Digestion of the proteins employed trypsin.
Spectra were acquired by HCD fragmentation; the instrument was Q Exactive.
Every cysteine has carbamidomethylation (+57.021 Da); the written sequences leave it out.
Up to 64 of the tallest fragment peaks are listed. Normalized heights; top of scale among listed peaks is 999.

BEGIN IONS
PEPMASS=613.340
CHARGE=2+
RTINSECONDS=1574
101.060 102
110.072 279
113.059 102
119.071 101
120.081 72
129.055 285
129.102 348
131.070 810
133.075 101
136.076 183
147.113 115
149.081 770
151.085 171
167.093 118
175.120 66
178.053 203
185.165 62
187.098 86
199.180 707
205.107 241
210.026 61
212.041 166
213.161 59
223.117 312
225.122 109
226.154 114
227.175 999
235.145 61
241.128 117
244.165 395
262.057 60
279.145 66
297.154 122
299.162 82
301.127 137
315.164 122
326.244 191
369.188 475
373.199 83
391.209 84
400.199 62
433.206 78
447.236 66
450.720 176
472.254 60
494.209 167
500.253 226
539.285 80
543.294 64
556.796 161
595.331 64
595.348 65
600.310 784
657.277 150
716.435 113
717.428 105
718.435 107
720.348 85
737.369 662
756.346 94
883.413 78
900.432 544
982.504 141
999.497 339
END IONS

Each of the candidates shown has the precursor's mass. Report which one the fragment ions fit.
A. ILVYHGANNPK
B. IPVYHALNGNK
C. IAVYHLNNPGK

Option A, ILVYHGANNPK. How many b and y ions match? 15 for A, 2 for B and 2 for C.

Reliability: almost certain, 99%
Ion assignments: 110.072: H immonium; 129.102: y1-H2O; 136.076: Y immonium; 147.113: y1; 185.165: int LV-CO; 199.180: a2; 213.161: int LV; 226.154: y2-H2O; 227.175: b2; 244.165: y2; 301.127: int YH; 326.244: b3; 369.188: y7 2+; 400.199: int VYH; 450.720: y8 2+; 472.254: y4; 500.253: y9 2+; 543.294: y5; 556.796: y10 2+; 600.310: y6; 720.348: y7-NH3; 737.369: y7; 883.413: y8-NH3; 900.432: y8; 982.504: b9; 999.497: y9